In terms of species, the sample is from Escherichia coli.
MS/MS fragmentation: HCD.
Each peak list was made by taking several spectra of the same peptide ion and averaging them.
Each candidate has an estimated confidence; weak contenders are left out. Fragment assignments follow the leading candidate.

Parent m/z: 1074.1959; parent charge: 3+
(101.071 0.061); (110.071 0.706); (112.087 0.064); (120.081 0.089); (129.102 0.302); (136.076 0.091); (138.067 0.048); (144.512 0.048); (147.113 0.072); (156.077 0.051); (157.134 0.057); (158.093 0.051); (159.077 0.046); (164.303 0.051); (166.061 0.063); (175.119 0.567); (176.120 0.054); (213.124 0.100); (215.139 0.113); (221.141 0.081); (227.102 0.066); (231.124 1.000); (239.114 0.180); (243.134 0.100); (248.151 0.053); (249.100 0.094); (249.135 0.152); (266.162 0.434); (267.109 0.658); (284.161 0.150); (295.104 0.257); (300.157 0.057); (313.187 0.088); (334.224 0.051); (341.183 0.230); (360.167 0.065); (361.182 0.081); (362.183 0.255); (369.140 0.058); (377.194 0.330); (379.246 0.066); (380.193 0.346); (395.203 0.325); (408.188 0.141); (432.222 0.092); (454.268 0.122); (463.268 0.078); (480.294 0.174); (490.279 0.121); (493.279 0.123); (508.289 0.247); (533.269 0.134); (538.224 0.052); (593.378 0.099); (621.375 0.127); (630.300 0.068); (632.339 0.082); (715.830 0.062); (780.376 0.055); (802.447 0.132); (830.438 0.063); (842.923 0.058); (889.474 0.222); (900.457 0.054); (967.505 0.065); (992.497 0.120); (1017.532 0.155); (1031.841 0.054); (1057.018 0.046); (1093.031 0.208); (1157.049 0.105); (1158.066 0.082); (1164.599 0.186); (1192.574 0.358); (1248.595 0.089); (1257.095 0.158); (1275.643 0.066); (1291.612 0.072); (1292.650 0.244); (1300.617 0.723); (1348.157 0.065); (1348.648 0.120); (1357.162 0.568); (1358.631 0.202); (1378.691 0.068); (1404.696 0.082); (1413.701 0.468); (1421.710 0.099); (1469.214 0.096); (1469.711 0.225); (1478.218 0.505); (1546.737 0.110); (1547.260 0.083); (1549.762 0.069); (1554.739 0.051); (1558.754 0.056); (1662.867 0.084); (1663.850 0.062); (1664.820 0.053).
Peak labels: y1 +R = 175.119 | y3 +GE = 361.182 | y4 +A = 432.222 | y5 +T = 533.269 | y6 +V = 632.339 | y8 +GL = 802.447 | y9 +S = 889.474 | y10 +Q = 1017.532 | y11 +F = 1164.599 | y12 +Q = 1292.650 | y13 +E = 1421.710 | y14 +Q = 1549.762 | y15 +I = 1662.867 | y19^2 = 1057.018 | y21^2 +EA = 1157.049 | y22^2 +A = 1192.574 | y23^2 +E = 1257.095 | y24^2 +S = 1300.617 | y25^2 +I = 1357.162 | y26^2 +I = 1413.701 | y27^2 +E = 1478.218 | y28^2 +H = 1546.737 | b2 +KH = 266.162 | b3 +E = 395.203 | b4 +I = 508.289 | b5 +I = 621.375 | b11^2 = 630.300 | b14 +VAE = 1558.754 | b16^2 +IQ = 900.457 | y1-NH3 = 158.093 | y12-NH3 = 1275.643 | y13-NH3 = 1404.696 | y23-NH3^2 = 1248.595 | y24-H2O^2 = 1291.612 | y25-H2O^2 = 1348.157 | y25-NH3^2 = 1348.648 | y27-H2O^2 = 1469.214 | y27-NH3^2 = 1469.711 | b2-H2O = 248.151 | b2-NH3 = 249.135 | b3-H2O = 377.194 | b4-H2O = 490.279 | b20-NH3^2 = 1158.066 | a4 = 480.294 | a5 = 593.378 | EI-CO internal = 215.139 | HE-CO internal = 239.114 | EI internal = 243.134 | HE-H2O internal = 249.100 | HE internal = 267.109 | VAE internal = 300.157 | HEI-H2O internal = 362.183 | HEI internal = 380.193 | HEII internal = 493.279 | immonium Q = 101.071 | immonium H = 110.071 | immonium R-NH3 = 112.087 | immonium F = 120.081 | y1+i = 176.120 | y28^2+i = 1547.260 | y15+i = 1663.850
First choice: KHEIISEAEAEVAEIQEQFQSGLVTAGER with a sodium ion in place of a proton (+21.982 Da); the site is not settled, probability 99%
Protein match: DNA-directed RNA polymerase subunit beta' (rpoC, P0A8T7); Location: 650-678